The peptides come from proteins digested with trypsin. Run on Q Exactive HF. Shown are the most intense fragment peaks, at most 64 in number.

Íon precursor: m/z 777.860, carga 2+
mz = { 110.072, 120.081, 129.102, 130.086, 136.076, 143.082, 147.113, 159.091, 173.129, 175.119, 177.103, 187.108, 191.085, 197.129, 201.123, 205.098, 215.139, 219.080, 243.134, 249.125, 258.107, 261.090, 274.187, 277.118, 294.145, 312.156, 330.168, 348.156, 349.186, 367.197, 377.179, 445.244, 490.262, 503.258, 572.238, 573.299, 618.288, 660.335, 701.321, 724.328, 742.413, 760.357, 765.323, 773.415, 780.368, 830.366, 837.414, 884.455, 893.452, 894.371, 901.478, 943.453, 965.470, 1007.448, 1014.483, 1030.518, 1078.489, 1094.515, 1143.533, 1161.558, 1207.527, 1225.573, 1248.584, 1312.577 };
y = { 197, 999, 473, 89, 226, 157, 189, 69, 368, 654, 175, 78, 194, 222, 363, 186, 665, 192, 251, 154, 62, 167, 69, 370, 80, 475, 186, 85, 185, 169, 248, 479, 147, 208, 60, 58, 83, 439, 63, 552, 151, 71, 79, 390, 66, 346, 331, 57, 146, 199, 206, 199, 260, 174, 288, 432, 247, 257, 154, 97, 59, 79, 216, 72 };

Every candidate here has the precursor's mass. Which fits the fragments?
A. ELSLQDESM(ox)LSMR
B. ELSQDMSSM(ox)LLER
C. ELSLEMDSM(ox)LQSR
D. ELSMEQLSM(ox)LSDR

(D)

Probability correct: 0.99
Fragment matches: 175.119 y(1) +R, 377.179 y(3) +SD, 490.262 y(4) +L, 724.328 y(6) +SM(ox), 837.414 y(7) +L, 965.470 y(8) +Q, 1094.515 y(9) +E, 1312.577 y(11) +SM, 243.134 b(2) +EL, 330.168 b(3) +S, 573.299 y(5)-CH4SO, 660.335 y(6)-CH4SO, 773.415 y(7)-CH4SO, 901.478 y(8)-CH4SO, 1030.518 y(9)-CH4SO, 1161.558 y(10)-CH4SO, 1248.584 y(11)-CH4SO, 312.156 b(3)-H2O, 572.238 b(5)-H2O, 215.139 a(2)